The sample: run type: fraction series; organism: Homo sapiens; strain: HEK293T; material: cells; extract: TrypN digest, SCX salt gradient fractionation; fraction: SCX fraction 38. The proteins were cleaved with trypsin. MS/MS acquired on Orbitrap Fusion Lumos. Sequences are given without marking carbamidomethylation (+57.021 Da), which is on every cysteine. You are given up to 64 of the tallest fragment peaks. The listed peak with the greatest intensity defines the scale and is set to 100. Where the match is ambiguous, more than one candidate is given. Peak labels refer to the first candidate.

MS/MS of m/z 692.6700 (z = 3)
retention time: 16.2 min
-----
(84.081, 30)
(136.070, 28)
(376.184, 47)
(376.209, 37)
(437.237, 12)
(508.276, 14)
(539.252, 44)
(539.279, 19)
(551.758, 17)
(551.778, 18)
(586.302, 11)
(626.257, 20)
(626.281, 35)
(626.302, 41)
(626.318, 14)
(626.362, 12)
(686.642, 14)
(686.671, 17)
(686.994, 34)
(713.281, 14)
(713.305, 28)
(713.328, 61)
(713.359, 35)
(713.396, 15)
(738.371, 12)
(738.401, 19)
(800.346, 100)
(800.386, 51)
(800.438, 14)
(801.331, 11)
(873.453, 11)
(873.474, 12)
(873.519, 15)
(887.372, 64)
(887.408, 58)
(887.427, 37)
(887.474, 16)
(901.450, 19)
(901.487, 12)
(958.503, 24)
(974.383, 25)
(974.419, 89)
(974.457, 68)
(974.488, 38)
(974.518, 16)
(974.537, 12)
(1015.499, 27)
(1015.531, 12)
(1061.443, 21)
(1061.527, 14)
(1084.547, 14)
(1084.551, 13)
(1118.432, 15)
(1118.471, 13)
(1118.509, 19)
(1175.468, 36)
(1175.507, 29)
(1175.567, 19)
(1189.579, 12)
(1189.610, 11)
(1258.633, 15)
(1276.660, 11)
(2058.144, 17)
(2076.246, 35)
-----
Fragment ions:
376.184: y4
539.252: y5 +Y
626.281: y6 +S
713.328: y7 +S
800.346: y8 +S
887.372: y9 +S
974.419: y10 +S
1061.443: y11 +S
1118.471: y12 +G
1175.507: y13 +G
738.401: b7
901.450: b8 +Y
958.503: b9 +G
1015.499: b10 +G
508.276: b10(2+)
551.778: b11(2+) +S
1189.579: b12 +S
1084.547: b11-H2O
586.302: b12-H2O(2+)
1258.633: b13-H2O
873.474: a8
686.642: parent-H2O(3+)
686.994: parent-NH3(3+)
84.081: K-NH3 immonium
Likeliest peptide: KPRNQGGYGGSSSSSSYGSGR
Est. probability: 99%
Also possible: none close
Mods: none | Mass error: +22.4 ppm | Share of listed intensity explained: 46% | Bonds covered: 11 of 20 | Precursor neutral mass: 2074.988 Da | Peptide ends: one end was not made by the enzyme | Residues whose order the peaks leave open: K1-G7, G18-R21